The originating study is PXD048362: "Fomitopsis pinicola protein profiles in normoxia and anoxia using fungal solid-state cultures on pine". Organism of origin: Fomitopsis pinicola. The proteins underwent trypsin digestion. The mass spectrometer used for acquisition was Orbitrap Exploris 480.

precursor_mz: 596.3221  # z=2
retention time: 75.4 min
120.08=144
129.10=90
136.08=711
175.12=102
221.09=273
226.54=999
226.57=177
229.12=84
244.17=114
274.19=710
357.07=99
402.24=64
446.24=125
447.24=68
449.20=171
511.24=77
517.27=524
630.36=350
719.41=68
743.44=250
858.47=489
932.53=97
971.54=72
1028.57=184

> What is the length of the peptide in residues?
11 residues long.

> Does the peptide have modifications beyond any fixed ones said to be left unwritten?
Negative.

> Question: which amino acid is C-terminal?
R, that is, arginine.

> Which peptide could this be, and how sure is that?
YGLDLLAGDVR (confidence 99%)

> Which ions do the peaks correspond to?
ion	m/z
immonium Y	136.08
y2	274.19
y5	517.27
y8	858.47
y6	630.36
b2	221.09
y7	743.44
y10	1028.57
b4	449.20
y4	446.24
y1	175.12
int LD	229.12
y9	971.54

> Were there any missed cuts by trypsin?
Zero.